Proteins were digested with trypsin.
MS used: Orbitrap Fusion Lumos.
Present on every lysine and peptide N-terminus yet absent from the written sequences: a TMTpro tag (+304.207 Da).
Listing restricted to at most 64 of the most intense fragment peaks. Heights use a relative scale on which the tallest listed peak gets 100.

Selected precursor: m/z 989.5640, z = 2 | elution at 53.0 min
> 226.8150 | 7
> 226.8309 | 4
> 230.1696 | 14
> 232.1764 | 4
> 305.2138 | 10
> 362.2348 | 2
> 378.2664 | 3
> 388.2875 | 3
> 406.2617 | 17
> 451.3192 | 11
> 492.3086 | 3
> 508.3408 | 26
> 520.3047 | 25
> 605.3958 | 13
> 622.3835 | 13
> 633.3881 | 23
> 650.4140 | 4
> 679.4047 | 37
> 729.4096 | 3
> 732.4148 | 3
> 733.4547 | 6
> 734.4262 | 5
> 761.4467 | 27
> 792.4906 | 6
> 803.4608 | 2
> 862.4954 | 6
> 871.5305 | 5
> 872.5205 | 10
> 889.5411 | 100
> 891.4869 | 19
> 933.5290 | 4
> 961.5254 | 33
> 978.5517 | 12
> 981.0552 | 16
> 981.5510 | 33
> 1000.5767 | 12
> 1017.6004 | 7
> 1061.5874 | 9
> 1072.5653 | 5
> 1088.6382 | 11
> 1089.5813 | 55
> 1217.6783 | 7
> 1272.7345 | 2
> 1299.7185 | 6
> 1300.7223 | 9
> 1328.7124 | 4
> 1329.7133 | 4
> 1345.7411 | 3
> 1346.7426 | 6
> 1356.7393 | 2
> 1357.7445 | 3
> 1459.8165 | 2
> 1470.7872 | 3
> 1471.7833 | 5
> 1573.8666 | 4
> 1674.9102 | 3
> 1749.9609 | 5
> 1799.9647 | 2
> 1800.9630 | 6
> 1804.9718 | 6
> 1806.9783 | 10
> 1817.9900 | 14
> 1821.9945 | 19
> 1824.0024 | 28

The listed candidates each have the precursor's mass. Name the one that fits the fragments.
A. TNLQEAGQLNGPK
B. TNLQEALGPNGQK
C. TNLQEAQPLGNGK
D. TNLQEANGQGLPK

TNLQEAQPLGNGK, candidate C.

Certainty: 99%
Fragment assignments: 889.54 (y6), 1089.58 (b7), 679.40 (y4), 961.53 (b6), 981.55 (precursor-NH3²⁺ M+1), 761.45 (b4), 508.34 (y2), 520.30 (b2), 633.39 (b3), 406.26 (b1), 981.06 (precursor-NH3²⁺), 622.38 (y3), 605.40 (a3), 1000.58 (y7-NH3), 1088.64 (y8), 451.32 (y1), 872.52 (y6-NH3), 305.21 (cleaved tag), 1061.59 (a7), 1300.72 (b9 M+1), 1017.60 (y7), 1217.68 (y9), 1299.72 (b9), 792.49 (y5), 733.45 (a4), 1072.57 (b7-NH3), 1471.78 (b11 M+1), 933.53 (a6), 1329.71 (y10-NH3 M+1), 1328.71 (y10-NH3), 1345.74 (y10), 492.31 (a2), 378.27 (a1), 1470.79 (b11), 1357.74 (b10 M+1), 1356.74 (b10)